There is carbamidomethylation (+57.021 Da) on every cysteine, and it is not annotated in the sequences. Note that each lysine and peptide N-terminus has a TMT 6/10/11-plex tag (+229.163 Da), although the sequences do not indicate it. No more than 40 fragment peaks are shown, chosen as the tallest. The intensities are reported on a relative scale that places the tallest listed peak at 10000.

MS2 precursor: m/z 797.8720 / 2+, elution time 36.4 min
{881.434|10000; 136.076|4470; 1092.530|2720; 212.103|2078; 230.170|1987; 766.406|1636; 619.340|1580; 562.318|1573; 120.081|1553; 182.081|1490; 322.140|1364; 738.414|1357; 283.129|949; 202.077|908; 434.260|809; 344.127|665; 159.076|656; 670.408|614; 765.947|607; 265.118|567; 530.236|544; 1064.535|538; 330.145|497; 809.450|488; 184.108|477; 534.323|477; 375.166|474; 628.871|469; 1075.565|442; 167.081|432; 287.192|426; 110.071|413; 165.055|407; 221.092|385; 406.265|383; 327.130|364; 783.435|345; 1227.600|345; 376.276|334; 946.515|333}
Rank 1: GFQGFDPNYGTY - 99%
Mods: only the fixed ones; Elemental formula: C72[13C]4H100N15[15N]O22; Theoretical neutral mass: 1593.7303 Da; Mass error: -0.5 ppm; Backbone bonds with an ion: 9 of 11; Source protein: TonB-dependent receptor (EU348_06015, A0A411DK81); Residues: 270-281; Measured neutral mass: 1593.729 Da; Termini: one end was not made by the enzyme; Residues whose order the peaks leave open: P7-N8, Y9-G10
Peak annotations:
ion	m/z
imm F	120.081
imm Y	136.076
int. GT	159.076
y1	182.081
int. PN-CO	184.108
int. PN	212.103
int. YG	221.092
whole tag	230.170
y2-H2O	265.118
y2	283.129
b1	287.192
y3-H2O	322.140
int. DPN	327.130
int. PNY	375.166
a2	406.265
b2	434.260
a3	534.323
b3	562.318
b4	619.340
a5	738.414
b5	766.406
b6	881.434
a8	1064.535
b8	1092.530

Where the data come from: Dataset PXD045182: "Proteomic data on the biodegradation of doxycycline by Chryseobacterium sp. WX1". Source organism: Chryseobacterium sp. P567. The sample: strain: WX1; material: cells; time: 24 h; medium: doxycycline degradation medium. Digestion: trypsin. Instrument = Orbitrap Exploris 480; fragmentation = HCD.